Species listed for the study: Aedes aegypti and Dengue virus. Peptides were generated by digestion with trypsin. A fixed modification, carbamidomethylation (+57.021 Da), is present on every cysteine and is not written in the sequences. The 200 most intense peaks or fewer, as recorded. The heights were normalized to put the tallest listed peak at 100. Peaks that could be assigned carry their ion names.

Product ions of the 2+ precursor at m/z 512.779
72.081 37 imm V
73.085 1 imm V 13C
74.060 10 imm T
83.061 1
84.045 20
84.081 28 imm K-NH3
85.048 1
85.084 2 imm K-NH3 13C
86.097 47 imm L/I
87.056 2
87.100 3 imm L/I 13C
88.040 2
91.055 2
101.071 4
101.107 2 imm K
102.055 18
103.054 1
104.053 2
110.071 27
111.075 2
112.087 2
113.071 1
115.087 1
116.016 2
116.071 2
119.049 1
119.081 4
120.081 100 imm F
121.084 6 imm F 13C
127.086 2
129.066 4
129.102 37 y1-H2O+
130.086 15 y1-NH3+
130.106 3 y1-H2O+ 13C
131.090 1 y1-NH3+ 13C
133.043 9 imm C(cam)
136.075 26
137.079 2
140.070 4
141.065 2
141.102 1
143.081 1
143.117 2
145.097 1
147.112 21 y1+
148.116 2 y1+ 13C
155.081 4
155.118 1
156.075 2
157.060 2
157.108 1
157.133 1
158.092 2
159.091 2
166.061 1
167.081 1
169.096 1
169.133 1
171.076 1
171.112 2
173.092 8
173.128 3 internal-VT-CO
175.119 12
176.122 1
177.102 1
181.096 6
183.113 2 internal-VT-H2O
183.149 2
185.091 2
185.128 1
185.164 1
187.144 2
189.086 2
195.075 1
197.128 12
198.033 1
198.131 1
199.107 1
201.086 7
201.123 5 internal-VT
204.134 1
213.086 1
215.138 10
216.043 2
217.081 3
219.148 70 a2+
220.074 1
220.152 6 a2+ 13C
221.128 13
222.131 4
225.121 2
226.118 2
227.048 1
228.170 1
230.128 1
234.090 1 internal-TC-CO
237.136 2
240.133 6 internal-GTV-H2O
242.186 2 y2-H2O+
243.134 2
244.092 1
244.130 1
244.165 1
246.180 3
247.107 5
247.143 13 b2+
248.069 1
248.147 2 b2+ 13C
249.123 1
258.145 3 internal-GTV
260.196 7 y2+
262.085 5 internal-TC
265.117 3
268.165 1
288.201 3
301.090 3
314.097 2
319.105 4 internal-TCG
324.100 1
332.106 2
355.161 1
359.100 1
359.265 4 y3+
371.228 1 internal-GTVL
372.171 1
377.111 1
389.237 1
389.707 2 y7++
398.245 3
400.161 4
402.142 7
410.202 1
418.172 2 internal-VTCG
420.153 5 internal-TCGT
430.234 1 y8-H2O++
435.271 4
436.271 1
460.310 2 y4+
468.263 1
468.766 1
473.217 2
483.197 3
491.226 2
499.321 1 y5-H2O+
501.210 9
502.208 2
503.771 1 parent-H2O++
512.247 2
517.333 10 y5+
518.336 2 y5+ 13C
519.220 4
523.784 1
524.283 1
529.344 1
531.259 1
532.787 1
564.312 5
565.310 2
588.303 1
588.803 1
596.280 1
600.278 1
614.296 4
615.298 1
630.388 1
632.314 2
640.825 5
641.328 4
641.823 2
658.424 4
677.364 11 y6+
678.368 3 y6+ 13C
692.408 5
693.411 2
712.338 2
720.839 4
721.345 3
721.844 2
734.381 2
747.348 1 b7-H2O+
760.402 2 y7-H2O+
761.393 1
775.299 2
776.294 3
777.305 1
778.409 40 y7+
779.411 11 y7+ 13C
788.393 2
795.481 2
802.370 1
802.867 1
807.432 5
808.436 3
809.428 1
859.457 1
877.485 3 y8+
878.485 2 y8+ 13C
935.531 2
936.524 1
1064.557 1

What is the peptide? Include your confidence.
FVTCGTVLK
How sure: high, 99%
Also possible: n/a